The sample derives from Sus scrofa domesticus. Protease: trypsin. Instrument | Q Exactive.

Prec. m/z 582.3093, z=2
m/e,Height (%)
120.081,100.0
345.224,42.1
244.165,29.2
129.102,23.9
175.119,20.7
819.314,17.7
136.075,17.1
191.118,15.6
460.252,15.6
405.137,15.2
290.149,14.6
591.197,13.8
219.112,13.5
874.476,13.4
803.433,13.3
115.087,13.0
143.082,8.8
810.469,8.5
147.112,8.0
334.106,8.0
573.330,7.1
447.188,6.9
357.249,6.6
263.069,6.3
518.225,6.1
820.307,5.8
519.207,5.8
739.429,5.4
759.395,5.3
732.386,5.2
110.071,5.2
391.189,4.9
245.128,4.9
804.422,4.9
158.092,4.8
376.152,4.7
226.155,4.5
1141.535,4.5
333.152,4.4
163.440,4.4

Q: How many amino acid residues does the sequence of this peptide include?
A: Number of residues: 11.

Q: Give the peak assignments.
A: 147.112 (y1), 244.165 (y2), 357.249 (y3), 803.433 (y7), 874.476 (y8), 143.082 (b2), 290.149 (b3), 129.102 (y1-H2O), 226.155 (y2-H2O), 739.429 (y7-CH4SO), 810.469 (y8-CH4SO), 115.087 (a2), 191.118 (internal-AF-CO), 219.112 (internal-AF), 263.069 (internal-DM[Oxidation]), 334.106 (internal-ADM[Oxidation]), 376.152 (internal-DM[Oxidation]I), 447.188 (internal-ADM[Oxidation]I), 120.081 (imm F)

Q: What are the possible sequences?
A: AAFAADM[Oxidation]ILPK, probability 0.99

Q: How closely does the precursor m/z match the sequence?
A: m/z calculated: 582.3101. Resulting error: -1.4 ppm.